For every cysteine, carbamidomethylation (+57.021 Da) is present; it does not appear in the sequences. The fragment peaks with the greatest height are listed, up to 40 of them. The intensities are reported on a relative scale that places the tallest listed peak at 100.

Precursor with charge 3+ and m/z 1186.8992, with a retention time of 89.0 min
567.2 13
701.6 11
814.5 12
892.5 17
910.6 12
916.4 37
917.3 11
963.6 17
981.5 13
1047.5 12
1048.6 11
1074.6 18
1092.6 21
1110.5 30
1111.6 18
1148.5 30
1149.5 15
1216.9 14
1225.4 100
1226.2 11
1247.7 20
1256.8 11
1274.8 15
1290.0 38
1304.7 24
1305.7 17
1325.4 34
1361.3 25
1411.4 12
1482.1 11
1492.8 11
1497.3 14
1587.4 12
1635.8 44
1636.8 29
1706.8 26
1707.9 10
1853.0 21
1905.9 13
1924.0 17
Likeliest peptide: YTTVMAATAAEPAGLQYLAPYAGVTMGEYFMNR
How sure: fairly high, 90%
Modified residues: none; Calculated monoisotopic mass: 3557.6669 Da; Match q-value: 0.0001; Protein match: ATP synthase subunit alpha, mitochondrial (Tb427.07.7420, Q9GS23)
Interpreted peaks:
  567.2 y4
  916.4 y7 +GEY
  1047.5 y8 +M
  1148.5 y9 +T
  1247.7 y10 +V
  1304.7 y11 +G
  1706.8 y15
  1225.4 y22 2+
  1290.0 y23 2+ +E
  1325.4 y24 2+ +A
  1411.4 y26 2+ +TA
  1482.1 y28 2+ +AA
  981.5 b10
  1110.5 b11 +E
  1853.0 b18
  1924.0 b19 +A
  1256.8 b25 2+
  892.5 b9-H2O
  963.6 b10-H2O
  1905.9 b19-H2O
  910.6 b9 or y16 2+
  1092.6 b21 2+ or b11-H2O
  1635.8 y14 or b31 2+
  917.3 y7 13C
  1111.6 b11 13C
  1149.5 y9 13C
  1305.7 y11 13C
  1707.9 y15 13C

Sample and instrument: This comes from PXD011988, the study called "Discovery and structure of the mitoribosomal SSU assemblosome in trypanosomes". Taxon: Trypanosoma brucei brucei TREU927. The sample: strain: TREU927; material: affinity-purified mitoribosomal small subunit assembly intermediate. Digest: trypsin. Spectra were acquired on LTQ Orbitrap Elite. The fragment scans are low resolution (about ±0.5 m/z).